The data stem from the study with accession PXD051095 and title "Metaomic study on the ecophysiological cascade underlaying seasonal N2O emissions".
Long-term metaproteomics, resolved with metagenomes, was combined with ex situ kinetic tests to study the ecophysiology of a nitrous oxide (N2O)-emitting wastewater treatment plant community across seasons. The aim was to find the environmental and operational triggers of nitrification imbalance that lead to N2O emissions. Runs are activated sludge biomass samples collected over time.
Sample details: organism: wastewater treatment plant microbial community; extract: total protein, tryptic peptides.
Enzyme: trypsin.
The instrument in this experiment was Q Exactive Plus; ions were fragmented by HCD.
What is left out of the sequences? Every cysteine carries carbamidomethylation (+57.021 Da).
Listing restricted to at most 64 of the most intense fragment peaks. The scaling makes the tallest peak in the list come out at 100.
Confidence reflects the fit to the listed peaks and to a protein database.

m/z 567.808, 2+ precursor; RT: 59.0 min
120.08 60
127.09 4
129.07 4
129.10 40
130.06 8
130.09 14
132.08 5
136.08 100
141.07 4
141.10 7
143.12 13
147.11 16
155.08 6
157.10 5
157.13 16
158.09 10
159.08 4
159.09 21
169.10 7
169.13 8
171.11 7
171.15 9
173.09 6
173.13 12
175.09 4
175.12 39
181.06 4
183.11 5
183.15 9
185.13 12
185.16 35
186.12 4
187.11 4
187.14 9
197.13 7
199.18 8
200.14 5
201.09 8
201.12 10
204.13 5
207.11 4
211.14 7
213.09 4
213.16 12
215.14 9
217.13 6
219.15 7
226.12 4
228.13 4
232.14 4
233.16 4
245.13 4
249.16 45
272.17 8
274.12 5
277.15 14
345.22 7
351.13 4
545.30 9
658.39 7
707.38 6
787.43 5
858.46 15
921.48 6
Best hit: YLAEIAEAVR
Confidence: 99%
Mods: none
Calculated monoisotopic mass: 1133.6081 Da
Explained intensity: 33%
Bonds covered: 6 of 9
Order taken from the database: Y1-L2, A6-E7, A8-V9
Marked peaks: 136.08 is Y immonium, 249.16 is a2, 175.12 is y1, 858.46 is y8, 277.15 is b2, 158.09 is y1-NH3, 545.30 is y5, 658.39 is y6, 345.22 is y3, 787.43 is y7